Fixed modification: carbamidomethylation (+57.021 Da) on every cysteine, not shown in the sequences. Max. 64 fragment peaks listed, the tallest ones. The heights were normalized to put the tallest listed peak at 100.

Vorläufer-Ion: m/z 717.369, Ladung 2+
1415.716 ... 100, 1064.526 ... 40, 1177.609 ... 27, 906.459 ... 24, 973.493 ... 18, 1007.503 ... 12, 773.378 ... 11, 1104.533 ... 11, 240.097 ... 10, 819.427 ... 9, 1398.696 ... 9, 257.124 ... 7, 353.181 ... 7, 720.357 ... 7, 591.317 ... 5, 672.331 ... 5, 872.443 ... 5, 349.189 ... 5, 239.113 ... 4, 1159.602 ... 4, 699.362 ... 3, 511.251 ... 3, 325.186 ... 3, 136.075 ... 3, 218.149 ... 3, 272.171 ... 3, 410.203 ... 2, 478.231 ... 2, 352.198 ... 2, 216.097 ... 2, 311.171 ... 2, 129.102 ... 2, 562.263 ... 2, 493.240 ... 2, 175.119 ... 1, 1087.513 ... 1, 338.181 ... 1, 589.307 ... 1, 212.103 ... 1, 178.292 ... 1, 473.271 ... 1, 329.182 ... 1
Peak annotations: y2 +AK 218.149, y3 +M 349.189, y4 +E 478.231, y5 +L 591.317, y6 +E 720.357, y7 +V 819.427, y8 +S 906.459, y9 +T 1007.503, y10 +G 1064.526, y11 +L 1177.609, y11++ 589.307, b2 +QQ 257.124, y1-H2O 129.102, y11-H2O 1159.602, b2-H2O 239.113, b2-NH3 240.097, b3-H2O 352.198, b3-NH3 353.181, b4-NH3 410.203, b5-NH3 511.251
Match: QQLGTSVELEMAK
Confidence in the match: near certain
Formula: C60H104N16O22S; Share of listed intensity explained: 49%; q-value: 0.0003; Source protein: Tropomodulin-3 (Tmod3, Q9JHJ0); Species: Mus musculus

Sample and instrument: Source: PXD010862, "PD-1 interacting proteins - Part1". The origin of the sample is Mus musculus. The study identifies proteins interacting with the coinhibitory receptor PD-1 in primary mouse CD4+ effector T cells by affinity purification of endogenously Twin-Strep-tagged PD-1 followed by mass spectrometry. Cells from PD-1-OST knock-in mice and from wild-type control mice were left unstimulated or treated with pervanadate for 2, 5 or 15 min, in three independent biological replicates. Sample conditions: material: CD4+ effector T cells; extract: Strep-Tactin affinity purification of PD-1 complexes. Proteolytic enzyme: trypsin. Acquisition was done on Orbitrap Fusion Lumos. Note that fragments of known charge are reported as if singly charged.